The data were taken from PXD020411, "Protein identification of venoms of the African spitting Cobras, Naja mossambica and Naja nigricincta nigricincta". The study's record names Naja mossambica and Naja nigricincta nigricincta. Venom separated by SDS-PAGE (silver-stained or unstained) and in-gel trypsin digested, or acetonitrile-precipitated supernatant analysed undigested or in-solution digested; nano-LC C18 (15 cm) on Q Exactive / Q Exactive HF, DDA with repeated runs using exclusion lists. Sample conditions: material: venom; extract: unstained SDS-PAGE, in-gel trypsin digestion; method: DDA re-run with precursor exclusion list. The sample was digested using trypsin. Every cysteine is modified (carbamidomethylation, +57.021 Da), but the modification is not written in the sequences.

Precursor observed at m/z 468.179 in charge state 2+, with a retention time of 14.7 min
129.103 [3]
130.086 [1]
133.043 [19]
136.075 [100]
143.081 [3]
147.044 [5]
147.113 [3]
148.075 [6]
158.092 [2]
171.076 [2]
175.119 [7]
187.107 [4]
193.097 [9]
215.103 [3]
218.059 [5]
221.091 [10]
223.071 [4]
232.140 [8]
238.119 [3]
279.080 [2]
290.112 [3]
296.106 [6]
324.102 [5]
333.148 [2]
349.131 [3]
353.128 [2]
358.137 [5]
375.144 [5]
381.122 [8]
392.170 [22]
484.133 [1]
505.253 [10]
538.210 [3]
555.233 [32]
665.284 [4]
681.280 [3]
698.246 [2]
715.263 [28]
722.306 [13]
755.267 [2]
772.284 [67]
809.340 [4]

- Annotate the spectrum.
  y1 +R = 175.119; y2 +G = 232.140; y3 +C = 392.170; y4 +Y = 555.233; y5 +C = 715.263; y5^2 = 358.137; y6 +G = 772.284; b2 +YG = 221.091; b3 +C = 381.122; y1-NH3 = 158.092; y3-NH3 = 375.144; y4-NH3 = 538.210; a2 = 193.097; a3 = 353.128; int GC = 218.059; int CY-CO = 296.106; int CY = 324.102; int CYC = 484.133; immonium C(cam) = 133.043; immonium Y = 136.075

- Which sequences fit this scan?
  YGCYCGR (confidence 0.99)

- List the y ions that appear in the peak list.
  y1, y2, y3, y4, y5 and y6.

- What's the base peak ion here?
  Peak m/z 136.075 -> immonium Y: the immonium ion of tyrosine.